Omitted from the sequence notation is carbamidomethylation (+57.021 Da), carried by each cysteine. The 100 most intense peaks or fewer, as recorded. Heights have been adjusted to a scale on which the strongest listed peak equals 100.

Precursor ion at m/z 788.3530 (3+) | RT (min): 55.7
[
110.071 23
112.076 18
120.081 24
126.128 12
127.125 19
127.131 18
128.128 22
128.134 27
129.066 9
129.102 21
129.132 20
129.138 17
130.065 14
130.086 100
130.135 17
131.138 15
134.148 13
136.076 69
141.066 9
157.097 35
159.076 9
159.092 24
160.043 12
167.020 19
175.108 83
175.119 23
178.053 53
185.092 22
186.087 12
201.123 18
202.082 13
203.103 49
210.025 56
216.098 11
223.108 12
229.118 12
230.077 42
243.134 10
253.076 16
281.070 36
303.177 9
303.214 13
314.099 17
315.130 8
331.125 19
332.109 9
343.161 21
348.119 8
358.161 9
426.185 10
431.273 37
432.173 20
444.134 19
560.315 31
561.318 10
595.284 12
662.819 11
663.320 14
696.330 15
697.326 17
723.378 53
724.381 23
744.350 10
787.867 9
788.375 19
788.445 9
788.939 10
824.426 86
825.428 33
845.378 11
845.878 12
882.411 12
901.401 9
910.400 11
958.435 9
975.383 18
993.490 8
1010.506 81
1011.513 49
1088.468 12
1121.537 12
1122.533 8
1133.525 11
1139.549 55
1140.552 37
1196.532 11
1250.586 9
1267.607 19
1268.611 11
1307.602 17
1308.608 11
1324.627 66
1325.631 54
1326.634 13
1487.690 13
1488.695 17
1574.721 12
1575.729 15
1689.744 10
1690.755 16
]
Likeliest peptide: TTNDLEDSYGQEWTYEQRK, secure, 99%
Formula: C101H147N27O39; Calculated monoisotopic mass: 2362.0349 Da; Error: +0.9 ppm; Bonds covered: 14 of 18; Protein match: Sodium/potassium-transporting ATPase subunit alpha-2 (Atp1a2, Q6PIE5); Species: Mus musculus; Residues the ladder does not order: N3-D4, L5-E6, R18-K19
Assigned peaks:
130.086 → y1-NH3
824.426 → y6
175.108 → a2
1010.506 → y7
136.076 → imm. Y
1324.627 → y10
1139.549 → y8
1325.631 → y10 isotope
723.378 → y5
1011.513 → y7 isotope
203.103 → b2
230.077 → internal ND
431.273 → y3
1140.552 → y8 isotope
825.428 → y6 isotope
560.315 → y4
159.092 → imm. W
724.381 → y5 isotope
185.092 → b2-H2O
129.102 → y1-H2O
343.161 → internal NDL
432.173 → b4
1267.607 → y9
331.125 → internal TND
201.123 → internal DL-CO
1488.695 → y11 isotope
314.099 → internal EDS-H2O
1307.602 → y10-NH3
1690.755 → y13 isotope
1575.729 → y12 isotope
663.320 → y10 2+ isotope
303.214 → y2
1326.634 → y10 2nd isotope
202.082 → internal ND-CO
1487.690 → y11
1121.537 → y8-H2O
845.878 → y13 2+ isotope
186.087 → internal GQ
229.118 → internal DL
1574.721 → y12
1308.608 → y10-NH3 isotope
662.819 → y10 2+
845.378 → y13 2+
1268.611 → y9 isotope
216.098 → internal TN
744.350 → y11 2+
243.134 → internal LE
1689.744 → y13
561.318 → y4 isotope
332.109 → internal EDS
358.161 → internal DLE
1250.586 → y9-NH3
1122.533 → y8-H2O isotope
315.130 → internal GQE

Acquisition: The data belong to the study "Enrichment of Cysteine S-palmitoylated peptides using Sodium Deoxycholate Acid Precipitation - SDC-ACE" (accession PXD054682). The study covers Acyrthosiphon pisum and Mus musculus. The sample: material: tissue membrane protein fraction (pooled TMT mix of six tissues); tmt channels: kidney, heart, brain, liver, brown adipose tissue, white adipose tissue (2 replicates each), tissue mixture; extract: SDC-ACE enriched de-palmitoylated peptides; method: TMTpro labelling, high pH RP fractionation, Orbitrap Exploris 480, HCD; fraction: high pH fraction 01. Peptides were produced with trypsin as the protease. Fragmentation | HCD.